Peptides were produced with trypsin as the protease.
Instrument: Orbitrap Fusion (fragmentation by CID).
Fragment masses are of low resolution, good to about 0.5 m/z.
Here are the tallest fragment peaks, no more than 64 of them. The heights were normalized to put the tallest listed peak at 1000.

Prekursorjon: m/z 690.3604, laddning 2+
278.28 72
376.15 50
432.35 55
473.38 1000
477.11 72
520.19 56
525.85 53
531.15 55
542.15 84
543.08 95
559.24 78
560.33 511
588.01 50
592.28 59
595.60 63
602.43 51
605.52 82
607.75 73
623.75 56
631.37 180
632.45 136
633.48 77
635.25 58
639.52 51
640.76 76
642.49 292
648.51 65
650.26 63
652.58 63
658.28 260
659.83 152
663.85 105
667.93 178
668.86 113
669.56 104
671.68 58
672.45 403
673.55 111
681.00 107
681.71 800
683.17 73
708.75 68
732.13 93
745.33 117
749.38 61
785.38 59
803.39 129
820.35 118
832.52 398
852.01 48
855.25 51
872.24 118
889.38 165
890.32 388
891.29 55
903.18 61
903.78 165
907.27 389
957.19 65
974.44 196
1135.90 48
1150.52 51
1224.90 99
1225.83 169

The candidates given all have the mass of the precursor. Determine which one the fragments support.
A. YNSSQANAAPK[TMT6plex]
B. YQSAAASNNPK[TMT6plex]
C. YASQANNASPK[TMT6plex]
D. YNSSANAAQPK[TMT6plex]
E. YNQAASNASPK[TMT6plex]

Choice E, YNQAASNASPK[TMT6plex].

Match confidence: very strong
Fragment matches: {"b2": 278.28, "y1": 376.15, "y2": 473.38, "b4": 477.11, "a5": 520.19, "b5-17": 531.15, "y3": 560.33, "y4": 631.37, "b6": 635.25, "precursor-18(2+)": 681.71, "b7-17": 732.13, "y5": 745.33, "b7": 749.38, "b8-17": 803.39, "b8": 820.35, "y6": 832.52, "b9-18": 889.38, "b9-17": 890.32, "b9-17 13C": 891.29, "b9": 907.27, "y8": 974.44}